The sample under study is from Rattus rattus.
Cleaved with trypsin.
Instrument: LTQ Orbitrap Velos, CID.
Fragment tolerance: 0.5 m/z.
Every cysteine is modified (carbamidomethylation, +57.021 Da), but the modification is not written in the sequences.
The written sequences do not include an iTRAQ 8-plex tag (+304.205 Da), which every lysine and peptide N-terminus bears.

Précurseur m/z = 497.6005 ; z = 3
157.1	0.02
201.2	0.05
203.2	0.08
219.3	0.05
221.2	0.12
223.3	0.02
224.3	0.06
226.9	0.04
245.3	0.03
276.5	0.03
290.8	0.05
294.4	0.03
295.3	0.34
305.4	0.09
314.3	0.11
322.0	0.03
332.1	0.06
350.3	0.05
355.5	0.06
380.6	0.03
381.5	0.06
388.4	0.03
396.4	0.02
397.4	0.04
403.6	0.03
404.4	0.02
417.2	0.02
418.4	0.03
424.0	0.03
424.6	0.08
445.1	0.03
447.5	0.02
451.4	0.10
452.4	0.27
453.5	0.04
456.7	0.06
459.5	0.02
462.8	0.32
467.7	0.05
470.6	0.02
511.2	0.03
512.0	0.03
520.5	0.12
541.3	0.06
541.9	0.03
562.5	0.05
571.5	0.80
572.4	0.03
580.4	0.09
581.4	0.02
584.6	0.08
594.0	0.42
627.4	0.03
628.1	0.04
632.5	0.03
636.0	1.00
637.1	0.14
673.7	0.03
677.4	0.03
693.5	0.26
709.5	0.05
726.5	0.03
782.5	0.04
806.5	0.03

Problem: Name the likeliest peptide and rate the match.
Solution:
1) FQEKEDS [99%]

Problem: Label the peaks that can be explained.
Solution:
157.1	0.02 [n/a]
201.2	0.05 [n/a]
203.2	0.08 [y2-H2O]
219.3	0.05 [n/a]
221.2	0.12 [y2]
223.3	0.02 [n/a]
224.3	0.06 [n/a]
226.9	0.04 [n/a]
245.3	0.03 [n/a]
276.5	0.03 [n/a]
290.8	0.05 [n/a]
294.4	0.03 [n/a]
295.3	0.34 [n/a]
305.4	0.09 [n/a]
314.3	0.11 [n/a]
322.0	0.03 [n/a]
332.1	0.06 [n/a]
350.3	0.05 [y3]
355.5	0.06 [n/a]
380.6	0.03 [n/a]
381.5	0.06 [n/a]
388.4	0.03 [n/a]
396.4	0.02 [n/a]
397.4	0.04 [n/a]
403.6	0.03 [n/a]
404.4	0.02 [n/a]
417.2	0.02 [n/a]
418.4	0.03 [n/a]
424.0	0.03 [n/a]
424.6	0.08 [n/a]
445.1	0.03 [n/a]
447.5	0.02 [n/a]
451.4	0.10 [n/a]
452.4	0.27 [b1]
453.5	0.04 [b1 13C]
456.7	0.06 [n/a]
459.5	0.02 [n/a]
462.8	0.32 [n/a]
467.7	0.05 [n/a]
470.6	0.02 [n/a]
511.2	0.03 [n/a]
512.0	0.03 [n/a]
520.5	0.12 [y6++]
541.3	0.06 [n/a]
541.9	0.03 [n/a]
562.5	0.05 [n/a]
571.5	0.80 [b4++]
572.4	0.03 [n/a]
580.4	0.09 [b2]
581.4	0.02 [b2 13C]
584.6	0.08 [n/a]
594.0	0.42 [n/a]
627.4	0.03 [n/a]
628.1	0.04 [n/a]
632.5	0.03 [n/a]
636.0	1.00 [b5++]
637.1	0.14 [n/a]
673.7	0.03 [n/a]
677.4	0.03 [n/a]
693.5	0.26 [b6++]
709.5	0.05 [b3]
726.5	0.03 [n/a]
782.5	0.04 [y4]
806.5	0.03 [n/a]